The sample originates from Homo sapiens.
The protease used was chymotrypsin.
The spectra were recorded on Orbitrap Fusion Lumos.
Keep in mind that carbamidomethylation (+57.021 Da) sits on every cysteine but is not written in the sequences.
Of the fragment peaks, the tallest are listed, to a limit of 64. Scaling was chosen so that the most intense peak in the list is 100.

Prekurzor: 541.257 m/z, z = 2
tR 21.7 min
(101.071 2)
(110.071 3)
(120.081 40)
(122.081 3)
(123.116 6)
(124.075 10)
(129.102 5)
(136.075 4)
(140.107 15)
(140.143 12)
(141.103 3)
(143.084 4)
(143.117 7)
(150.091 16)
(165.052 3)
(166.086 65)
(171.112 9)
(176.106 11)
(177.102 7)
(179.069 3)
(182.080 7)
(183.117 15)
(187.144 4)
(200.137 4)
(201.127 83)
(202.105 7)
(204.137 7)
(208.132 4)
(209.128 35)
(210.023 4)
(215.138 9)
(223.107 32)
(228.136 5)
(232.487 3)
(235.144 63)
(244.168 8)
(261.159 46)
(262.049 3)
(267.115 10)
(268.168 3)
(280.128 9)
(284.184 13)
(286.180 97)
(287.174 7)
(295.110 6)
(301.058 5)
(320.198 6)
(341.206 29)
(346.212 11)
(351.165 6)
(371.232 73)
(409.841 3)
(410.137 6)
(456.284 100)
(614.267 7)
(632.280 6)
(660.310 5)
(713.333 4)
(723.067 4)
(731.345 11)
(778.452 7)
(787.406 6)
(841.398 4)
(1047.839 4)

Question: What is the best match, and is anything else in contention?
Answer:
#1 VAGGGGGFGAAGGF [99%]

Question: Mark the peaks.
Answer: 166.086 y1, 120.081 imm. F, 223.107 y2, 731.345 b10, 171.112 b2, 280.128 y3, 143.117 a2, 351.165 y4, 228.136 b3, 660.310 b9, 713.333 b10-H2O, 841.398 b12-H2O, 200.137 a3

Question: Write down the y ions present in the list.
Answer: y1, y2, y3 and y4.

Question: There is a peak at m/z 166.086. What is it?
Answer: The annotation at m/z 166.086 is y1, which stands for the last residue (F), charge 1+.

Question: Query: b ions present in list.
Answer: b2, b3, b9 and b10.

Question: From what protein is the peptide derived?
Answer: Keratin, type II cytoskeletal 2 epidermal (KRT2, P35908), residues 76 to 89.